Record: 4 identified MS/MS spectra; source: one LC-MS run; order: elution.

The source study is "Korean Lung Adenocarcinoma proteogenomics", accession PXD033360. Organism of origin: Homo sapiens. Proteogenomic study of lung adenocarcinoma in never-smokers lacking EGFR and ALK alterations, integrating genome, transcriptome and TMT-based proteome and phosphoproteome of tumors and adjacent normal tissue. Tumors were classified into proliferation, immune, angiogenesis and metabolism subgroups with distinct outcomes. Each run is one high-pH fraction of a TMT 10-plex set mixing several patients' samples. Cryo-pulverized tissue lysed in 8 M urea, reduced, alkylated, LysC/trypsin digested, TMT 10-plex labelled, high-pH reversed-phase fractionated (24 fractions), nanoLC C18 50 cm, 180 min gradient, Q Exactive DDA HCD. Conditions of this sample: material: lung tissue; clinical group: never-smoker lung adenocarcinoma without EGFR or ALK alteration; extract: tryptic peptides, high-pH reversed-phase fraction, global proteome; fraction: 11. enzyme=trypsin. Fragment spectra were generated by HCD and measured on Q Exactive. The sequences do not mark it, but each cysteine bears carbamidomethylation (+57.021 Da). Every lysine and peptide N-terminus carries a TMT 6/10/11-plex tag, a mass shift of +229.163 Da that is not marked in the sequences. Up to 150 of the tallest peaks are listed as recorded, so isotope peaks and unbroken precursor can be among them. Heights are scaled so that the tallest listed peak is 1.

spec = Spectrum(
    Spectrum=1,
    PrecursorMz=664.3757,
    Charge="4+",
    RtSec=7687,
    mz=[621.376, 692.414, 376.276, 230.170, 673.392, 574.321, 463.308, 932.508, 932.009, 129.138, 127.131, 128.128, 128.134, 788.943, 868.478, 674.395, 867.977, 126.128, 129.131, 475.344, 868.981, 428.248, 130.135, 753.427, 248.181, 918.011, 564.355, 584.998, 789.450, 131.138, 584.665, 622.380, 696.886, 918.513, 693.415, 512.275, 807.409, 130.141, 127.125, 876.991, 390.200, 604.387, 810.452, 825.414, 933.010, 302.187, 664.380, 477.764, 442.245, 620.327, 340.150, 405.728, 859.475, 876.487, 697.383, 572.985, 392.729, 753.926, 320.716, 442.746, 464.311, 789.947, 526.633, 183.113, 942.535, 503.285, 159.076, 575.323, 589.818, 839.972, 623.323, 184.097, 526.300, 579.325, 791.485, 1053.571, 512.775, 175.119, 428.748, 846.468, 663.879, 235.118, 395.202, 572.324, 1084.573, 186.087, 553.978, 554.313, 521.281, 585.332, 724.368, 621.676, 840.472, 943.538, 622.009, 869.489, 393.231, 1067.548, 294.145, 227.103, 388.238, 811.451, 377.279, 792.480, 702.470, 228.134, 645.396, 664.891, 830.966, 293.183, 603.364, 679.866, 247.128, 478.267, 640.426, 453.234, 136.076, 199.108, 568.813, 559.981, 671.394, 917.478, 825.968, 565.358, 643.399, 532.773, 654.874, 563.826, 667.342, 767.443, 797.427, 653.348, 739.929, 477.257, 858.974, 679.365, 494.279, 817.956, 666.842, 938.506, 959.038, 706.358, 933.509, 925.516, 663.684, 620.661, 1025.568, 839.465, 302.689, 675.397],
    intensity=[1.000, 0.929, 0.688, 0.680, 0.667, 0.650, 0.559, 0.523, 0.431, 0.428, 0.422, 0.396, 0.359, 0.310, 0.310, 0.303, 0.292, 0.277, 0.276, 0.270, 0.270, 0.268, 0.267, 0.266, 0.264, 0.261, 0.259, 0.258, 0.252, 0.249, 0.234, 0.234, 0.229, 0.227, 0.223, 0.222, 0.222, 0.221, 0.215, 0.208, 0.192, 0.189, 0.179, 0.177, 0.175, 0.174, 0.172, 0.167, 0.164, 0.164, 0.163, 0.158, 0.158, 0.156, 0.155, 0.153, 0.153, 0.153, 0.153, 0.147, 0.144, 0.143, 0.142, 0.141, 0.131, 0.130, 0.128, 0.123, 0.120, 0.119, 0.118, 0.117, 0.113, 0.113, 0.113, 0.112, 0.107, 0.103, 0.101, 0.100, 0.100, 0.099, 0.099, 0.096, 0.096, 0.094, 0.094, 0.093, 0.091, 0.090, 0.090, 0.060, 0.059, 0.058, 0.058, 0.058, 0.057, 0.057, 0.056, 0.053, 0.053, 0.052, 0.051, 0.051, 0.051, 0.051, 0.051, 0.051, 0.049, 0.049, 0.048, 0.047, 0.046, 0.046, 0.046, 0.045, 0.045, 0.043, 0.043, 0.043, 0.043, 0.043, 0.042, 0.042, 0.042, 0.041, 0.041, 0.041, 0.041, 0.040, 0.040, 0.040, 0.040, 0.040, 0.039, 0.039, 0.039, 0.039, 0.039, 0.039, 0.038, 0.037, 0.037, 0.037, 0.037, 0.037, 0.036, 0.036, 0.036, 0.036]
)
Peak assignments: y1 at 376.276, y2 at 463.308, y3 at 564.355, y4 at 621.376, y5 at 692.414, y6 at 791.485, b1 at 390.200, b2 at 503.285, b3 at 574.321, b4 at 673.392, b5 at 810.452, b5²⁺ at 405.728, b8²⁺ at 589.818, b10²⁺ at 696.886, b11²⁺ at 753.427, b12²⁺ at 788.943, b12³⁺ at 526.300, b13²⁺ at 839.465, b13³⁺ at 559.981, b14²⁺ at 867.977, b15²⁺ at 932.009, b15³⁺ at 621.676, y4-H2O at 603.364, y4-H2O²⁺ at 302.187, b14-H2O²⁺ at 858.974, a4 at 645.396, internal TG at 159.076, internal GQ at 186.087, internal QV at 228.134, internal HP at 235.118, whole tag at 230.170, reporter at 126.128, reporter at 127.125, reporter at 127.131, reporter at 128.128, reporter at 128.134, reporter at 129.131, reporter at 129.138, reporter at 130.135, reporter at 130.141, reporter at 131.138, y4-H2O²⁺ M+1 at 302.689, y1 M+1 at 377.279, y2 M+1 at 464.311, b12³⁺ M+1 at 526.633, y3 M+1 at 565.358, b3 M+1 at 575.323, b15³⁺ M+1 at 622.009, y4 M+1 at 622.380, b4 M+1 at 674.395, b4 M+2 at 675.397, y5 M+1 at 693.415, b10²⁺ M+1 at 697.383, b11²⁺ M+1 at 753.926, b12²⁺ M+1 at 789.450, b12²⁺ M+2 at 789.947, b5 M+1 at 811.451, b13²⁺ M+1 at 839.972, b13²⁺ M+2 at 840.472, b14-H2O²⁺ M+1 at 859.475, b14²⁺ M+1 at 868.478, b14²⁺ M+2 at 868.981, b14²⁺ M+3 at 869.489, b15²⁺ M+1 at 932.508, b15²⁺ M+2 at 933.010, b15²⁺ M+3 at 933.509
Best hit: CLAVHPDRITIATGQVAGTSK as its M+1 isotope (prob. 0.99)
Modified residues: only the fixed ones; Monoisotopic mass: 2652.4787 Da; Residues the ladder does not order: P6-R8, I9-T10

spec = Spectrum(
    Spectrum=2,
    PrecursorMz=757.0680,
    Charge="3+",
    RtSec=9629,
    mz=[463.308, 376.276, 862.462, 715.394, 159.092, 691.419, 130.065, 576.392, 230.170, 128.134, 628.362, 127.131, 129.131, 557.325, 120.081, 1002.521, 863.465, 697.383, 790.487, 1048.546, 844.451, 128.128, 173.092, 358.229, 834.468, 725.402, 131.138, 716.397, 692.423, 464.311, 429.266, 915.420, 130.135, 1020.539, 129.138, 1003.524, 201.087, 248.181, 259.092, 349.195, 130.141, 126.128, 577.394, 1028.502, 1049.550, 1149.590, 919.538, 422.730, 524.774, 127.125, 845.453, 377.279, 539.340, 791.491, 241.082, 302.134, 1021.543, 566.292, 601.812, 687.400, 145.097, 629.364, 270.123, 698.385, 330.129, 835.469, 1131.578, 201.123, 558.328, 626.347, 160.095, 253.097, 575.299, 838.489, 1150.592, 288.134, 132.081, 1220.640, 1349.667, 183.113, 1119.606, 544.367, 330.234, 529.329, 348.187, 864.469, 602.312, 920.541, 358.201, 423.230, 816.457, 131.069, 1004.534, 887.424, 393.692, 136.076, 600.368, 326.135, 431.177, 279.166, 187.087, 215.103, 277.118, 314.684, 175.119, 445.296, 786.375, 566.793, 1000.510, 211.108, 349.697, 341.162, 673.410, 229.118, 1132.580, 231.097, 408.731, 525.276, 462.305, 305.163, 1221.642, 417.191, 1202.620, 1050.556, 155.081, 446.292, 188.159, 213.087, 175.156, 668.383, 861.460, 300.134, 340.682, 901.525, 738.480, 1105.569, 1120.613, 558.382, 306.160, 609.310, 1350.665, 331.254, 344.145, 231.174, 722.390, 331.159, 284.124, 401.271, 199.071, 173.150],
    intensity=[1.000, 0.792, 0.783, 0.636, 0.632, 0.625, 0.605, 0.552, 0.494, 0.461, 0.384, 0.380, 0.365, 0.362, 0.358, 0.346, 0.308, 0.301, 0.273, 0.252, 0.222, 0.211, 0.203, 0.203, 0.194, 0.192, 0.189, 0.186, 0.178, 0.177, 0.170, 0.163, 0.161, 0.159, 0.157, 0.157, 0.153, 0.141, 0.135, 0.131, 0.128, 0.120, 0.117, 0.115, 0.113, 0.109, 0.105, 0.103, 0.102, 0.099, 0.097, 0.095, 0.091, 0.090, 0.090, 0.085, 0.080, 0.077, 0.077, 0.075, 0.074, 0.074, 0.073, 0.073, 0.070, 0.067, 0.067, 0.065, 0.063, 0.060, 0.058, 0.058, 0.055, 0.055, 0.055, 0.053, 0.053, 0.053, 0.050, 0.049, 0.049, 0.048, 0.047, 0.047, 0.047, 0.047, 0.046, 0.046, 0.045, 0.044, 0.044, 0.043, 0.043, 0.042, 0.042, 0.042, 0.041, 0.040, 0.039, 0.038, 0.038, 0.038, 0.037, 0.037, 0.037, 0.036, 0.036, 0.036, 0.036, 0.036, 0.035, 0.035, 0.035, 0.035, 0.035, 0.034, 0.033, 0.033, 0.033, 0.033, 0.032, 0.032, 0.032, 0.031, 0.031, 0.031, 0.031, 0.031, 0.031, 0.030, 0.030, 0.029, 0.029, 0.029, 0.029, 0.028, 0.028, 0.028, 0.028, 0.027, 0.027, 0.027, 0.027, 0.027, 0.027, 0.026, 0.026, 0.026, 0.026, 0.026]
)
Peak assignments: y1 at 376.276, y2 at 463.308, y3 at 576.392, y4 at 691.419, y5 at 790.487, y6 at 919.538, y8 at 1119.606, b1 at 358.229, b2 at 429.266, b3 at 557.325, b4 at 628.362, b5 at 715.394, b6 at 862.462, b7 at 1048.546, b8 at 1149.590, b10 at 1349.667, y2-H2O at 445.296, y3-H2O at 558.382, y4-H2O at 673.410, y6-H2O at 901.525, b5-H2O at 697.383, b6-H2O at 844.451, b8-H2O at 1131.578, b9-H2O at 1202.620, a1 at 330.234, a2 at 401.271, a3 at 529.329, a4 at 600.368, a5 at 687.400, a6 at 834.468, internal TA-CO at 145.097, internal TA-H2O at 155.081, internal TA at 173.092, internal LS-H2O at 183.113, internal AE at 201.087, internal LS at 201.123, internal EV-H2O at 211.108, internal VD at 215.103, internal EV at 229.118, internal EE-CO at 231.097, internal EE-H2O at 241.082, internal EE at 259.092, internal WT-H2O at 270.123, internal TAE-H2O at 284.124, internal WT at 288.134, internal TAE at 302.134, internal EVD-H2O at 326.135, internal AEE at 330.129, internal EVD at 344.145, internal TAEE at 431.177, imm F at 120.081, imm W at 159.092, whole tag at 230.170, reporter at 126.128, reporter at 127.125, reporter at 127.131, reporter at 128.128, reporter at 128.134, reporter at 129.131, reporter at 129.138, reporter at 130.135, reporter at 130.141, reporter at 131.138, imm W M+1 at 160.095, whole tag M+1 at 231.174, y1 M+1 at 377.279, y2 M+1 at 464.311, b3 M+1 at 558.328, y3 M+1 at 577.394, b4 M+1 at 629.364, y4 M+1 at 692.423, b5-H2O M+1 at 698.385, b5 M+1 at 716.397, y5 M+1 at 791.491, a6 M+1 at 835.469, b6-H2O M+1 at 845.453, b6 M+1 at 863.465, b6 M+2 at 864.469, y6 M+1 at 920.541, b7 M+1 at 1049.550, b7 M+2 at 1050.556, y8 M+1 at 1120.613, b8-H2O M+1 at 1132.580, b8 M+1 at 1150.592, b10 M+1 at 1350.665
Best hit: QAQASFWTAEEVDLSK as its M+1 isotope (prob. 0.99)
Modified residues: only the fixed ones; Monoisotopic mass: 2267.1840 Da; Residues the ladder does not order: A9-E10

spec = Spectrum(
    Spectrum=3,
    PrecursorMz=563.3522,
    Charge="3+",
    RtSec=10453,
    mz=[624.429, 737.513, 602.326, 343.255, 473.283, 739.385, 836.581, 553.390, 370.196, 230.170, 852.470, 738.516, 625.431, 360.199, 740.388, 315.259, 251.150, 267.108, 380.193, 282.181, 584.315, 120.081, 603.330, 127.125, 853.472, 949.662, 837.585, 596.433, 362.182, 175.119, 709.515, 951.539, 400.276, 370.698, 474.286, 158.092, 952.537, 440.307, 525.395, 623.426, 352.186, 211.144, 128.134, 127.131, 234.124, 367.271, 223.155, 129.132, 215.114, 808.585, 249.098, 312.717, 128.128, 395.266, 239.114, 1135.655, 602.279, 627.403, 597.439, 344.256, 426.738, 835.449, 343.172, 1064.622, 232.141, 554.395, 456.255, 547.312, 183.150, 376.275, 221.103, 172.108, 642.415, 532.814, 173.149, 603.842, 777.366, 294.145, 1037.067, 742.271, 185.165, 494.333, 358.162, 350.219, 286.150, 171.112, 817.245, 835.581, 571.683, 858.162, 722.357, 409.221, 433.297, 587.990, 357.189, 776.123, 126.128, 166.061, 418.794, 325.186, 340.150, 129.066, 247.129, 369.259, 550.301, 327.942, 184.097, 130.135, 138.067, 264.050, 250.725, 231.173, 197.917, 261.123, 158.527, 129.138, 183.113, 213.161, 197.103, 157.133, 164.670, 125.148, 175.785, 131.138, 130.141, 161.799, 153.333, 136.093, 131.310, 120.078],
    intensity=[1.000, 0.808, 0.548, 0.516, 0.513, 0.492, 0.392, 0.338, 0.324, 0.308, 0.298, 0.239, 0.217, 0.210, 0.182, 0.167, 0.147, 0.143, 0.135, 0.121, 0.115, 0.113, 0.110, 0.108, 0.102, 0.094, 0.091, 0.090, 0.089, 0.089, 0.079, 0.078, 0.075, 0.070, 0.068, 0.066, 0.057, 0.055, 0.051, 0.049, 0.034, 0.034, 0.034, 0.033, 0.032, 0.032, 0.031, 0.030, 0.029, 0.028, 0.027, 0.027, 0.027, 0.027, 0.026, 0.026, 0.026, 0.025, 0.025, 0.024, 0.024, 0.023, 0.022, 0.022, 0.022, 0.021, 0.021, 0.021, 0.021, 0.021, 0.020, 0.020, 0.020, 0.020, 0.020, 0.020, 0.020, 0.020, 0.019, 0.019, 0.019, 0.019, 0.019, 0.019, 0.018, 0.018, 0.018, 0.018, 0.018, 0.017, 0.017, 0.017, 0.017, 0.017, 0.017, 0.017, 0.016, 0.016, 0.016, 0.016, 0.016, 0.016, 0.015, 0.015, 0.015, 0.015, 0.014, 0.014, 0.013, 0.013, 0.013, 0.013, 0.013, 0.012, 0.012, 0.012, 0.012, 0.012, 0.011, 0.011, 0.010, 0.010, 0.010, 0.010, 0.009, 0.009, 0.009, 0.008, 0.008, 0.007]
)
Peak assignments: y1 at 175.119, y2 at 232.141, y4 at 360.199, y5 at 473.283, y6 at 602.326, y7 at 739.385, y7²⁺ at 370.196, y8 at 852.470, y8²⁺ at 426.738, y9 at 951.539, y10 at 1064.622, y10²⁺ at 532.814, y11 at 1135.655, b1 at 343.255, b2 at 440.307, b3 at 553.390, b4 at 624.429, b5 at 737.513, b6 at 836.581, b7 at 949.662, y1-NH3 at 158.092, y2-NH3 at 215.114, y3-NH3 at 286.150, y4-NH3 at 343.172, y5-NH3 at 456.255, y6-H2O at 584.315, y7-NH3 at 722.357, y8-NH3 at 835.449, a1 at 315.259, a3 at 525.395, a4 at 596.433, a5 at 709.515, a6 at 808.585, internal GA at 129.066, internal LG at 171.112, internal PL-CO at 183.150, internal LV-CO at 185.165, internal PL at 211.144, internal LV at 213.161, internal LH-CO at 223.155, internal HE-CO at 239.114, internal HE-H2O at 249.098, internal LH at 251.150, internal HE at 267.108, internal PLA at 282.181, internal VLH at 350.219, internal LHE-H2O at 362.182, internal LHE at 380.193, internal PLAL at 395.266, internal PLALV at 494.333, whole tag at 230.170, reporter at 126.128, reporter at 127.125, reporter at 127.131, reporter at 128.128, reporter at 128.134, reporter at 129.132, reporter at 129.138, reporter at 130.135, reporter at 130.141, reporter at 131.138, whole tag M+1 at 231.173, b1 M+1 at 344.256, y7²⁺ M+1 at 370.698, y5 M+1 at 474.286, b3 M+1 at 554.395, a4 M+1 at 597.439, y6 M+1 at 603.330, b4 M+1 at 625.431, b5 M+1 at 738.516, y7 M+1 at 740.388, b6 M+1 at 837.585, y8 M+1 at 853.472, y9 M+1 at 952.537
Best hit: LPLALVLHELGAGR (prob. 0.99)
Modified residues: only the fixed ones; Monoisotopic mass: 1687.0348 Da; Mass error: +0.0 ppm; Specificity: one end was not made by the enzyme; Residues the ladder does not order: G11-A12

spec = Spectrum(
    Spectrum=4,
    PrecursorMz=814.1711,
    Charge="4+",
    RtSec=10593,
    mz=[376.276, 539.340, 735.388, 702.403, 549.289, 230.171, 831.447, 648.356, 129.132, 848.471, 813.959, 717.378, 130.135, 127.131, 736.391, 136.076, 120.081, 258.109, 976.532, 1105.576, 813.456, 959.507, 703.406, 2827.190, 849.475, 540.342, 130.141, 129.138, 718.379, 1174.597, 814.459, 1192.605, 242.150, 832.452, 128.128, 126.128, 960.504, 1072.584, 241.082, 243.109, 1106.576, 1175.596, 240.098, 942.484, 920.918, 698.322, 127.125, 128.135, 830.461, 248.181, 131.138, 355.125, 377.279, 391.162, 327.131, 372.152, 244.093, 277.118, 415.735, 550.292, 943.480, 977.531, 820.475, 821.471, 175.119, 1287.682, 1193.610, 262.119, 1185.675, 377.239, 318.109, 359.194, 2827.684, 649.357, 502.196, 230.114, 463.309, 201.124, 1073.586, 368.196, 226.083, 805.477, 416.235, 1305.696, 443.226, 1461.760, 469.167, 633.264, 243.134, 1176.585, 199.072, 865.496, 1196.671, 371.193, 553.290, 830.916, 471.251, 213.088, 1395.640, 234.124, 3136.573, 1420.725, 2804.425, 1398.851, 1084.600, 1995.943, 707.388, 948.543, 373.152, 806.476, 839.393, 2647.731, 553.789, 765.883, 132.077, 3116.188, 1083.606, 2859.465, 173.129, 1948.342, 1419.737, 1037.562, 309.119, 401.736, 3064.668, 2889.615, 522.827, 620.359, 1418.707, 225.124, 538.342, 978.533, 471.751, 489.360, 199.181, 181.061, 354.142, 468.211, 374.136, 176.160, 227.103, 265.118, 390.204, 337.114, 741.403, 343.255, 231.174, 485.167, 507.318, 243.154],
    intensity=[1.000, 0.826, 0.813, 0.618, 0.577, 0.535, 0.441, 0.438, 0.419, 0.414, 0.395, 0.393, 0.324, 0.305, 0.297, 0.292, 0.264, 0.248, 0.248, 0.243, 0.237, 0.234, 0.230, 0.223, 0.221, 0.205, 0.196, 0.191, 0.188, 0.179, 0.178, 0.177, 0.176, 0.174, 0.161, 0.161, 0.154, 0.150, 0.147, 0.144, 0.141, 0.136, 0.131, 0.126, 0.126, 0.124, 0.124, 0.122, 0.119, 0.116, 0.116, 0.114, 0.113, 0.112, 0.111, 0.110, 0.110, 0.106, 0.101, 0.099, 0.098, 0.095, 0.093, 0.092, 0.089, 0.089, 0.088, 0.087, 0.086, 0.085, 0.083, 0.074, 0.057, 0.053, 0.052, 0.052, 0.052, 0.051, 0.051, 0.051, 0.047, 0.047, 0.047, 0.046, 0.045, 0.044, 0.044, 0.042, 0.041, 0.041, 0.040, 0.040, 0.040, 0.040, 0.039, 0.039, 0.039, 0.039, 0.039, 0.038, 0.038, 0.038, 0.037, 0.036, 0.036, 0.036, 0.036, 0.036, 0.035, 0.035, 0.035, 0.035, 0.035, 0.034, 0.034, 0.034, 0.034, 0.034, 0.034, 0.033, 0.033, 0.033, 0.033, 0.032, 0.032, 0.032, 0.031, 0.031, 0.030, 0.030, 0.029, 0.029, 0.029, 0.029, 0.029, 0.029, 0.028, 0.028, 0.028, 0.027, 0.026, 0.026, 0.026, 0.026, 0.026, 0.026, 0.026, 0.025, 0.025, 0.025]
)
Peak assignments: y1 at 376.276, y2 at 539.340, y3 at 702.403, y4 at 831.447, y5 at 959.507, y6 at 1072.584, y7 at 1185.675, b1 at 377.239, b3 at 549.289, b4 at 648.356, b5 at 735.388, b6 at 848.471, b7 at 976.532, b8 at 1105.576, b9 at 1192.605, b10 at 1305.696, b11 at 1419.737, y5-NH3 at 942.484, y5-H2O²⁺ at 471.251, b5-H2O at 717.378, b6-H2O at 830.461, b9-H2O at 1174.597, b10-H2O at 1287.682, a4 at 620.359, a6 at 820.475, a7 at 948.543, internal SL-CO at 173.129, internal SL at 201.124, internal EL-H2O at 225.124, internal EN-H2O at 226.083, internal QE-CO at 230.114, internal NF-CO at 234.124, internal QE-H2O at 240.098, internal LQ at 242.150, internal NQ at 243.109, internal EL at 243.134, internal EN at 244.093, internal QE at 258.109, internal NF at 262.119, internal FE at 277.118, internal NQE-H2O at 354.142, internal LQE at 371.193, internal NQE at 372.152, internal ENF-H2O at 373.152, internal FEL at 390.204, internal ENF at 391.162, internal SINQ at 443.226, imm F at 120.081, imm Y at 136.076, whole tag at 230.171, reporter at 126.128, reporter at 127.125, reporter at 127.131, reporter at 128.128, reporter at 128.135, reporter at 129.132, reporter at 129.138, reporter at 130.135, reporter at 130.141, reporter at 131.138, whole tag M+1 at 231.174, internal LQ M+1 at 243.154, y1 M+1 at 377.279, y5-H2O²⁺ M+1 at 471.751, y2 M+1 at 540.342, b3 M+1 at 550.292, b4 M+1 at 649.357, y3 M+1 at 703.406, b5-H2O M+1 at 718.379, b5 M+1 at 736.391, a6 M+1 at 821.471, y4 M+1 at 832.452, b6 M+1 at 849.475, y5-NH3 M+1 at 943.480, y5 M+1 at 960.504, b7 M+1 at 977.531, b7 M+2 at 978.533, y6 M+1 at 1073.586, b8 M+1 at 1106.576, b9-H2O M+1 at 1175.596, b9 M+1 at 1193.610
Best hit: FGDVSLQESINQENFELLQEYYK as its M+2 isotope (prob. 0.95)
Modified residues: only the fixed ones; Monoisotopic mass: 3250.6440 Da; Residues the ladder does not order: G2-D3, Q12-E16